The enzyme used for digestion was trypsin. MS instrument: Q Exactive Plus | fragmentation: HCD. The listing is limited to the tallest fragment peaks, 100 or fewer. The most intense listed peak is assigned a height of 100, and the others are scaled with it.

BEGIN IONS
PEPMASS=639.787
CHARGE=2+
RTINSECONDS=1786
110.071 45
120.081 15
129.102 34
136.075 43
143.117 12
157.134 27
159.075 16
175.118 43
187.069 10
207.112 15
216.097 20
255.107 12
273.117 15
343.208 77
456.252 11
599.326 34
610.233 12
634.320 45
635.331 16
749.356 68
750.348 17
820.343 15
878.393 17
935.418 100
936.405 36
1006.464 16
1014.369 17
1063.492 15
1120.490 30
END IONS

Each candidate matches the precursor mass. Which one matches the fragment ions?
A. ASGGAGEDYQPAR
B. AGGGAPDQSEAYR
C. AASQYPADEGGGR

Which one? A, ASGGAGEDYQPAR. The number of matched b and y ions is 12 for A, 1 for B and 1 for C.

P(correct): 99%
Peak annotations: y1 at 175.118 | y3 at 343.208 | y5 at 634.320 | y6 at 749.356 | y7 at 878.393 | y8 at 935.418 | y9 at 1006.464 | y10 at 1063.492 | y11 at 1120.490 | b2 at 159.075 | b3 at 216.097 | b4 at 273.117 | b4-18 at 255.107 | int. GE at 187.069 | Y immonium at 136.075